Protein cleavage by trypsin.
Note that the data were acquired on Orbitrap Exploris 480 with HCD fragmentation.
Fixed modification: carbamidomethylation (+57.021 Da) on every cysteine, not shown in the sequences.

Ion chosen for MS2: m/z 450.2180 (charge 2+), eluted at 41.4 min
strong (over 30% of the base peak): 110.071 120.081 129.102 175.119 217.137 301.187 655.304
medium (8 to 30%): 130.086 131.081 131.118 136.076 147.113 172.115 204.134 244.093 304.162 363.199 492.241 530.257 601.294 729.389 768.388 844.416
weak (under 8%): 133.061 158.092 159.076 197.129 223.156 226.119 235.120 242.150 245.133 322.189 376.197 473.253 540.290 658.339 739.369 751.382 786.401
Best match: MLYESTR
How sure: firm
Competing matches: none close
Mods: none
Elemental formula: C38H62N10O13S
Calculated monoisotopic mass: 898.4219 Da
Error: -0.5 ppm
Matched intensity: 32%
Precursor neutral mass: 898.421 Da
Annotation:
136.076 → imm. Y
158.092 → y1-17
175.119 → y1
217.137 → a2
245.133 → b2
363.199 → y3
492.241 → y4
655.304 → y5
768.388 → y6